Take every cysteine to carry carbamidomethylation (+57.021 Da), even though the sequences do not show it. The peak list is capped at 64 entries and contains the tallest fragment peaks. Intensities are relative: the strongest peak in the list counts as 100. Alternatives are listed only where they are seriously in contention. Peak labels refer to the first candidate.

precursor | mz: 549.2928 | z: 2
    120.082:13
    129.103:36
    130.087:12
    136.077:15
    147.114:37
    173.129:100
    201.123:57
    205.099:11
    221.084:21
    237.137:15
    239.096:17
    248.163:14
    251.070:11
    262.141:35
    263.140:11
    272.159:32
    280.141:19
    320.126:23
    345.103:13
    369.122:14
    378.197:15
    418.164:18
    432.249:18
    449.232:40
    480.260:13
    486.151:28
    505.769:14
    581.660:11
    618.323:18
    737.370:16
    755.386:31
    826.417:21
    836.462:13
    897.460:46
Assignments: 147.114 y1 | 262.141 y2 | 432.249 y4 | 618.323 y5 | 755.386 y6 | 378.197 y6++ | 826.417 y7 | 897.460 y8 | 449.232 y8++ | 505.769 y9++ | 201.123 b2 | 272.159 b3 | 480.260 b5 | 737.370 b7 | 129.103 y1-H2O | 130.087 y1-NH3 | 173.129 a2 | 280.141 internal AAH
Shortlist: {"SLAAHWAVDK": 0.99}
Mods: none; Cleavages seen: 9 of 9; Protein match: Peptide hydrolase (AO090701000860, Q2U7F5); Organism: Aspergillus oryzae; Order not shown by the fragments: none

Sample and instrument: Species in the dataset: Lathyrus oleraceus and Aspergillus oryzae RIB40. Experimental condition: material: aqueous extract of colonized pea; time: 7 days; medium: whole yellow pea (solid-state fermentation). Cleavage enzyme: trypsin. MS/MS acquired on Orbitrap Exploris 480.